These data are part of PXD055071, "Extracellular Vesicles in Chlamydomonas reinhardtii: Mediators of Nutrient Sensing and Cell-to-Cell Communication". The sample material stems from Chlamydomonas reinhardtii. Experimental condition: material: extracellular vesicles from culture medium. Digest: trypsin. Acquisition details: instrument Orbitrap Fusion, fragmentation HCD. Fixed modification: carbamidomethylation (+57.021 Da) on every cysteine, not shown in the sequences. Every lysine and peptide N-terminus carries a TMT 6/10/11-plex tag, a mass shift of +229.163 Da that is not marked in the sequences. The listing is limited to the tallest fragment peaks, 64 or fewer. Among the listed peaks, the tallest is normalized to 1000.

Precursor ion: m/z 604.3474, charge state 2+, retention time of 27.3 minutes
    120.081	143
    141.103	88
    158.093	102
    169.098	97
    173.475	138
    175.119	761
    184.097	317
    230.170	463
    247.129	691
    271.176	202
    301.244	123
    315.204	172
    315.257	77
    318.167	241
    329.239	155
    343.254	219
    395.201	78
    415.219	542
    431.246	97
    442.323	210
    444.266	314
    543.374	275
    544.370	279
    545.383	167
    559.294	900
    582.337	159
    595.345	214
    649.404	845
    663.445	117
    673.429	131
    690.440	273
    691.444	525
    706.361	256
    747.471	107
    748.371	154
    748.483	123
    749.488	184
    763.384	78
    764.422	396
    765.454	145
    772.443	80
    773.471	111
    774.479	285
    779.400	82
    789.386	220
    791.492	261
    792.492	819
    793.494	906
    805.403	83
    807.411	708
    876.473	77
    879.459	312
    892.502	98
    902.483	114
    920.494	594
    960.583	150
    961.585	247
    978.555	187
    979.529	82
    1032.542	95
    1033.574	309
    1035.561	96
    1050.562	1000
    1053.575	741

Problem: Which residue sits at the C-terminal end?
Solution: The residue is arginine (R).

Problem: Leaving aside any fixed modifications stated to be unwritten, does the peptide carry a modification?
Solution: Negative.

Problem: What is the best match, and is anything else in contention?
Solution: {"VDDFTLLR": "99%"}

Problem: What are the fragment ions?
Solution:
mz,ion
120.081,F immonium
158.093,y1-17
175.119,y1
230.170,tag ion
271.176,y2-17
301.244,a1
329.239,b1
444.266,b2
559.294,b3
595.345,parent-18^2
649.404,y5
706.361,b4
807.411,b5
879.459,y7
892.502,a6
902.483,b6-18
920.494,b6
1033.574,b7

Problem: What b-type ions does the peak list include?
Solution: b1, b2, b3, b4, b5, b6 and b7.

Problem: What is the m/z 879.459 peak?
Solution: Ion y7 is the peak at m/z 879.459: the last 7 residues (DDFTLLR), charge 1+.

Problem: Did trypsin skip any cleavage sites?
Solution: No missed sites.